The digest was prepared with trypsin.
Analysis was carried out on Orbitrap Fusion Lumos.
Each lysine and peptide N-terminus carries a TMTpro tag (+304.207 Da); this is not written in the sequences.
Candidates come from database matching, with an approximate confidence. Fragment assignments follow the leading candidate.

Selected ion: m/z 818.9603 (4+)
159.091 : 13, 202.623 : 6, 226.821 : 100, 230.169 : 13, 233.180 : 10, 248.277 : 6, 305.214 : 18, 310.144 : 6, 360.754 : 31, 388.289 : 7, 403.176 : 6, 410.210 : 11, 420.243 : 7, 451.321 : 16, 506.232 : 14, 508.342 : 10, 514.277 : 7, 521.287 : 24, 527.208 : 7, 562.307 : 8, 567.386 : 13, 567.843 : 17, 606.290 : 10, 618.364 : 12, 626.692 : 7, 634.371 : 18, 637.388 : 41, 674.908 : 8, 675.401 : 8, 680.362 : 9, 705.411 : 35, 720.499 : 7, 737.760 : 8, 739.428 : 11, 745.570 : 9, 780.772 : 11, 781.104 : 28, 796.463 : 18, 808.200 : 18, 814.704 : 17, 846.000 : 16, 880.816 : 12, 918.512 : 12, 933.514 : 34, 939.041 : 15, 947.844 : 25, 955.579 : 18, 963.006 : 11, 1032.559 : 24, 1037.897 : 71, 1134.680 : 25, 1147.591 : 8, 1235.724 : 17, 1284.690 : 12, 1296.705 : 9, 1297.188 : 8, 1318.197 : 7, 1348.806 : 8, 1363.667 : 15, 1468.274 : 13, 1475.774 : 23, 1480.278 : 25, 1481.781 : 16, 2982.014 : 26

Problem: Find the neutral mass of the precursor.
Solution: 3271.812 Da, where the mass equals 4 times (m/z − 1.00728).

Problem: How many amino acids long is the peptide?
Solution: 20 amino acid residues.

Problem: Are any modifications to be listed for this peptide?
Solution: No, none.

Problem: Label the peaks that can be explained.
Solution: 451.32 is y1, 720.50 is y3, 360.75 is y3++, 1134.68 is y7, 567.84 is y7++, 1235.72 is y8, 618.36 is y8++, 1348.81 is y9, 674.91 is y9++, 739.43 is y10++, 955.58 is y11++, 637.39 is y11+++, 737.76 is y13+++, 780.77 is y14+++, 521.29 is b2, 634.37 is b3, 705.41 is b4, 933.51 is b6, 1363.67 is b9, 963.01 is b11++, 814.70 is parent-NH3++++, 159.09 is immonium W, 305.21 is whole tag, 781.10 is y14+++ M+1

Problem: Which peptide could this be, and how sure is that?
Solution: TDLALDEWDKEITPSTELRK (99%)

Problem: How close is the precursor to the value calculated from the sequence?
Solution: The calculated m/z comes out at 818.9603, for an error of 0.0 ppm.

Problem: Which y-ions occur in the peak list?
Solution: y1, y3, y7, y8, y9, y10, y11, y13 and y14.